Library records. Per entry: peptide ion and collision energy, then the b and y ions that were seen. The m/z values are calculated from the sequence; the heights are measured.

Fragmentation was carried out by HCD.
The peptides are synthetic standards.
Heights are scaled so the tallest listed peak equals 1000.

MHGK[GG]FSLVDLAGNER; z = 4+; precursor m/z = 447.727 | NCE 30
1129.546 [50] <b9>
1014.519 [20] <b8>
915.451 [70] <b7>
802.366 [50] <b6>
774.374 [90] <y7>
715.334 [40] <b5>
659.347 [60] <y6>
621.819 [20] <b10++>
568.266 [30] <b4>
565.277 [180] <b9++>
546.263 [490] <y5>
507.763 [70] <b8++>
493.767 [70] <y9++>
475.226 [1000] <y4>
458.229 [100] <b7++>
418.204 [120] <y3>
330.177 [40] <y6++>
304.162 [50] <y2>
273.635 [50] <y5++>
269.107 [140] <b2>
175.119 [120] <y1>

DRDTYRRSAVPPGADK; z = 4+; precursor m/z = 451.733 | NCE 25
553.273 [1000] <b15+++>
514.931 [300] <b14+++>
491.252 [100] <b13+++>
473.256 [400] <y13+++>
439.893 [100] <b11+++>
387.162 [100] <b3>
147.113 [100] <y1>

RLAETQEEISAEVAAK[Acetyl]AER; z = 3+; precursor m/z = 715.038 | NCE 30
1357.659 [160] <b12>
1228.617 [80] <b11>
1186.643 [70] <y11>
1157.580 [100] <b10>
1073.559 [520] <y10>
1070.548 [350] <b9>
986.527 [290] <y9>
957.464 [800] <b8>
915.489 [530] <y8>
828.421 [320] <b7>
786.447 [550] <y7>
699.378 [220] <b6>
687.378 [1000] <y6>
679.333 [170] <b12++>
616.341 [630] <y5>
579.293 [170] <b10++>
571.320 [130] <b5>
545.304 [350] <y4>
535.777 [100] <b9++>
479.235 [280] <b8++>
470.272 [110] <b4>
414.714 [150] <b7++>
393.727 [30] <y7++>
375.199 [270] <y3>
350.193 [30] <b6++>
344.193 [40] <y6++>
341.230 [30] <b3>
308.674 [30] <y5++>
304.162 [150] <y2>
175.119 [140] <y1>

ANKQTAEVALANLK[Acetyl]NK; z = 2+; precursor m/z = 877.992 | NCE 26
1494.828 [70] <b14>
1441.801 [430] <y13>
1313.742 [690] <y12>
1212.695 [480] <y11>
1141.658 [550] <y10>
1097.595 [120] <b11>
1026.558 [250] <b10>
1012.615 [500] <y9>
913.547 [1000] <y8>
842.509 [620] <y7>
785.452 [630] <y14++>
743.368 [230] <b7>
729.425 [430] <y6>
658.388 [370] <y5>
614.326 [100] <b6>
544.345 [90] <y4>
543.289 [220] <b5>
442.241 [420] <b4>
431.261 [280] <y3>
314.182 [200] <b3>
261.156 [200] <y2>
147.113 [70] <y1>

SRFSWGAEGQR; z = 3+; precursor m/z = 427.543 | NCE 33
803.379 [30] <y7>
792.379 [150] <b7>
721.342 [560] <b6>
664.320 [110] <b5>
617.300 [630] <y6>
560.279 [320] <y5>
489.242 [1000] <y4>
478.241 [430] <b4>
461.214 [40] <b8++>
391.209 [70] <b3>
360.199 [990] <y3>
303.178 [220] <y2>
244.140 [190] <b2>
175.119 [680] <y1>

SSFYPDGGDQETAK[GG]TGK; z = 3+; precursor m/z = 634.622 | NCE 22
907.913 [10] <y16++>
864.397 [140] <y15++>
848.447 [20] <y7>
790.863 [290] <y14++>
719.405 [30] <y6>
709.331 [1000] <y13++>
660.805 [20] <y12++>
618.357 [20] <y5>
603.291 [20] <y11++>
547.320 [10] <y4>
485.203 [50] <b4>
322.140 [100] <b3>
305.182 [20] <y3>
175.071 [40] <b2>

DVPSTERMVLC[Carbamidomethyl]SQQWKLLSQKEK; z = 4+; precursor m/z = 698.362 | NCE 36
1159.683 [47] <y9>
973.604 [116] <y8>
888.477 [70] <y14++>
859.449 [1000] <y21+++>
845.509 [326] <y7>
831.935 [163] <y13++>
827.098 [558] <y20+++>
798.087 [209] <y19+++>
764.405 [70] <y18+++>
751.920 [70] <y12++>
732.425 [233] <y6>
708.404 [23] <y11++>
644.375 [47] <y10++>
619.341 [256] <y5>
580.345 [93] <y9++>
532.309 [47] <y4>
487.306 [70] <y8++>
404.250 [93] <y3>
276.155 [256] <y2>
215.103 [372] <b2>
147.113 [558] <y1>

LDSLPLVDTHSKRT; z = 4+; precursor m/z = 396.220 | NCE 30
943.496 [50] <y8>
844.427 [140] <y7>
729.400 [120] <y6>
639.371 [10] <b6>
628.353 [160] <y5>
577.320 [240] <y10++>
528.793 [300] <y9++>
526.287 [110] <b5>
491.294 [380] <y4>
472.251 [1000] <y8++>
429.234 [170] <b4>
422.717 [620] <y7++>
404.262 [50] <y3>
385.216 [160] <y10+++>
365.204 [520] <y6++>
316.150 [350] <b3>
314.680 [330] <y5++>
276.167 [40] <y2>
229.118 [180] <b2>
120.066 [50] <y1>